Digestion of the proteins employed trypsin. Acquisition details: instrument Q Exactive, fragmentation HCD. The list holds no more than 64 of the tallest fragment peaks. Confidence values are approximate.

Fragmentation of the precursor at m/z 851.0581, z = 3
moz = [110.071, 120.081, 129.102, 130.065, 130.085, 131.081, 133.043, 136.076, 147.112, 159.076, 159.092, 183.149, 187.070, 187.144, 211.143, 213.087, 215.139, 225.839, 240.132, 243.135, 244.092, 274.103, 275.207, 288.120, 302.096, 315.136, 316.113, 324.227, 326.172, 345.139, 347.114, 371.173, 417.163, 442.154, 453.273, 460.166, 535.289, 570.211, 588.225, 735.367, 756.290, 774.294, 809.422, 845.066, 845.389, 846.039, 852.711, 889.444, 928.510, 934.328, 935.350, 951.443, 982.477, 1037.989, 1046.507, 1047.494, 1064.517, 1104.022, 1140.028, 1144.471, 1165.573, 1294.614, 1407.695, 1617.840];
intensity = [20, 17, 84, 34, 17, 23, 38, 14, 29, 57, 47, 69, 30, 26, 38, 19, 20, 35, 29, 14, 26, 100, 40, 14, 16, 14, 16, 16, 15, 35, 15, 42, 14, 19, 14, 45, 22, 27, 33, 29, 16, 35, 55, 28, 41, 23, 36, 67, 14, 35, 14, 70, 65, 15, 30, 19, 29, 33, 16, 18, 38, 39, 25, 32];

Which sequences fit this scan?
TGDADQWC[+57.0215]PLLETLTDAEMEKK - 99%

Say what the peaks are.
| m/z | ion |
|---|---|
| 147.112 | y1 +K |
| 275.207 | y2 +K |
| 535.289 | y4 +ME |
| 735.367 | y6 +AE |
| 951.443 | y8 +TD |
| 1064.517 | y9 +L |
| 1165.573 | y10 +T |
| 1294.614 | y11 +E |
| 1407.695 | y12 +L |
| 1617.840 | y14 +PL |
| 809.422 | y14(2+) |
| 889.444 | y15(2+) +C[+57.0215] |
| 982.477 | y16(2+) +W |
| 1046.507 | y17(2+) +Q |
| 1104.022 | y18(2+) +D |
| 159.076 | b2 +TG |
| 274.103 | b3 +D |
| 345.139 | b4 +A |
| 460.166 | b5 +D |
| 588.225 | b6 +Q |
| 934.328 | b8 +WC[+57.0215] |
| 1144.471 | b10 +PL |
| 129.102 | y1-H2O |
| 130.085 | y1-NH3 |
| 1047.494 | y9-NH3 |
| 1037.989 | y17-NH3(2+) |
| 442.154 | b5-H2O |
| 570.211 | b6-H2O |
| 756.290 | b7-H2O |
| 131.081 | a2 |
| 845.389 | parent-NH3(3+) |
| 183.149 | internal-PL-CO |
| 187.070 | internal-DA |
| 187.144 | internal-TL-CO |
| 211.143 | internal-PL |
| 215.139 | internal-TL |
| 243.135 | internal-LE |
| 244.092 | internal-DQ |
| 288.120 | internal-TDA |
| 302.096 | internal-DAD |
| 316.113 | internal-DAE |
| 324.227 | internal-PLL |
| 347.114 | internal-WC[+57.0215] |
| 371.173 | internal-C[+57.0215]PL |
| 417.163 | internal-TDAE |
| 453.273 | internal-PLLE |
| 133.043 | imm C(cam) |
| 159.092 | imm W |

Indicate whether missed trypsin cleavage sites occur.
1 skipped, after K21.

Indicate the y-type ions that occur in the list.
y1, y2, y4, y6, y8, y9, y10, y11, y12, y14, y15, y16, y17 and y18.